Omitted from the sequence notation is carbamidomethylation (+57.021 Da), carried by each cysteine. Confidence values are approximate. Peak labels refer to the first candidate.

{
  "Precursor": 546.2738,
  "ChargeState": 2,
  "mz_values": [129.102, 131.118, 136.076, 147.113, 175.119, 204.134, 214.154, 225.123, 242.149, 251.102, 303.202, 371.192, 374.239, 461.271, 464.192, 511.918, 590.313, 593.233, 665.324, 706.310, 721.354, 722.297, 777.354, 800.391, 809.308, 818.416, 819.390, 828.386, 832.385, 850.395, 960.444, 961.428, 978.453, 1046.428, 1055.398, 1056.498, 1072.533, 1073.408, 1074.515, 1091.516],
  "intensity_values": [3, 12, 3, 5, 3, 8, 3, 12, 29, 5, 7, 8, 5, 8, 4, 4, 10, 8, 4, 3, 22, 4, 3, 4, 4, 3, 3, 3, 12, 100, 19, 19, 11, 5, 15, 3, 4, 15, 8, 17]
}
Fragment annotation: nothing assigned
Putative peptide: unidentified
Measured neutral mass: 1090.533 Da

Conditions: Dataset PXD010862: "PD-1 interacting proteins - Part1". Species sampled: Mus musculus. Sample details: material: CD4+ effector T cells; extract: Strep-Tactin affinity purification of PD-1 complexes. The proteins had been digested by trypsin. Measurements were performed with Orbitrap Fusion Lumos as the instrument. Charge deconvolution was applied to those fragments whose charge was readable.